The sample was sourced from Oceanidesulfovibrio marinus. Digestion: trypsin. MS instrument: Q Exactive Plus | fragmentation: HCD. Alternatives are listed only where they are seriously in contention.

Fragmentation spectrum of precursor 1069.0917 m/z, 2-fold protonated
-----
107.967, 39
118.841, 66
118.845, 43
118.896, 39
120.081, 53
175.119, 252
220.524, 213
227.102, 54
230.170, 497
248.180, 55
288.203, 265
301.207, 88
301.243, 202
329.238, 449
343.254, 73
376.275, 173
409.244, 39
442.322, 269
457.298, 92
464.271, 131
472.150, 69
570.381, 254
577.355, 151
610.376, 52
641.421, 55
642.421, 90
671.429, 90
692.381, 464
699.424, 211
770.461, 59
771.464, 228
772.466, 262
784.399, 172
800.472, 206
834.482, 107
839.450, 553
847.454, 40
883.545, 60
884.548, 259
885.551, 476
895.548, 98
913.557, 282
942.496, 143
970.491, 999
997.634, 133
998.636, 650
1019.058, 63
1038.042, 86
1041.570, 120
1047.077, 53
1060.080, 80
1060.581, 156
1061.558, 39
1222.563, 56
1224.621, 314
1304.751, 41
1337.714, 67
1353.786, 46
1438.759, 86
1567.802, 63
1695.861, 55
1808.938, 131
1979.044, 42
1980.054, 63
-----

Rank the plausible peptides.
[+229.1629]-VLQETLPTIEGFYEIR
Chance of being right: 99%

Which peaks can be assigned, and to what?
175.119 (y1+), 288.203 (y2+), 784.399 (y6+), 1224.621 (y10+), 1337.714 (y11+), 1438.759 (y12+), 1567.802 (y13+), 1695.861 (y14+), 1808.938 (y15+), 329.238 (b1+), 442.322 (b2+), 570.381 (b3+), 699.424 (b4+), 800.472 (b5+), 913.557 (b6+), 1353.786 (b10+), 895.548 (b6-H2O+), 301.243 (a1+), 671.429 (a4+), 1060.080 (precursor-H2O++), 1060.581 (precursor-NH3++), 120.081 (imm F), 230.170 (intact tag)

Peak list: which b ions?
b1, b2, b3, b4, b5, b6 and b10.

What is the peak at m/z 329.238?
You are looking at b1+ at m/z 329.238, which corresponds to the first residue (V), charge 1+.

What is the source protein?
DUF1499 domain-containing protein (DQK91_00925, A0A6P1ZMF7), residues 66 to 81.